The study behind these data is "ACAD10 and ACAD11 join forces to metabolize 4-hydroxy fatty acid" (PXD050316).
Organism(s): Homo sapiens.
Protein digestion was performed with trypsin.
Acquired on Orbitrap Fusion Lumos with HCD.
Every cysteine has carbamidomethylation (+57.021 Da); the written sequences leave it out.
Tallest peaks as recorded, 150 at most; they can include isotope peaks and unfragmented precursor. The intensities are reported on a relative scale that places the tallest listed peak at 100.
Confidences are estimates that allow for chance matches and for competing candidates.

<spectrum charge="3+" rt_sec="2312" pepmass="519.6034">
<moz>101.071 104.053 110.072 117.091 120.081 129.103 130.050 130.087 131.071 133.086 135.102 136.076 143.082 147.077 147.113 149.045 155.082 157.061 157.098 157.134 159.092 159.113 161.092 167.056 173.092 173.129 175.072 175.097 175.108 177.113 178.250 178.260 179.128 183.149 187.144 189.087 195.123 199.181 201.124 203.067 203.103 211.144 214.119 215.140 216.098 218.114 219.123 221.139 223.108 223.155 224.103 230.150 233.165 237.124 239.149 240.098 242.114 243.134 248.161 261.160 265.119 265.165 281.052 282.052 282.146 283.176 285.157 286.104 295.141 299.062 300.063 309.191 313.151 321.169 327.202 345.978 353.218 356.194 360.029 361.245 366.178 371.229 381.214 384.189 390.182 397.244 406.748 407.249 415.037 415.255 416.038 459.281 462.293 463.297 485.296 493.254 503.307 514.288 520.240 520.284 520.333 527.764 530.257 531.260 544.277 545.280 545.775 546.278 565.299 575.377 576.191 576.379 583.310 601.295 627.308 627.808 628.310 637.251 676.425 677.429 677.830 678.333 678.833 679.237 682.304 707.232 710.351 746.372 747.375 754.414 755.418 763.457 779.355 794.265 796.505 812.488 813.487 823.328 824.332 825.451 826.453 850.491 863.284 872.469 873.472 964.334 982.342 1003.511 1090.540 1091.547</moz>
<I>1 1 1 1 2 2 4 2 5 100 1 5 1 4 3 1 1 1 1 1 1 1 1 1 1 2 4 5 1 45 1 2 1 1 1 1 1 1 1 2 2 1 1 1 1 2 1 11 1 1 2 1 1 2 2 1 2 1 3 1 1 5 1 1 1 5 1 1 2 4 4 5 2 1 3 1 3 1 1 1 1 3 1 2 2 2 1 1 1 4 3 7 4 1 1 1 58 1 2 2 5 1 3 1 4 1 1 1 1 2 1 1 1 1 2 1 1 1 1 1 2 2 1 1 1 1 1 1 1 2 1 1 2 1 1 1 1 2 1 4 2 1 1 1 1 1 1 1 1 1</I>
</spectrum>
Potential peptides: {"TTPPSVYPLAPGSAAQ": 0.40}
Fragment annotation:
immonium Y 136.076
y1 147.077
y1-17 130.050
y6 530.257
b2 203.103
y2 218.114
a2 175.108
b7 746.372
b6 583.310
y6 isotope 531.260
y7 601.295
b6-18 565.299
b3-18 282.146
b7 isotope 747.375
immonium Q 101.071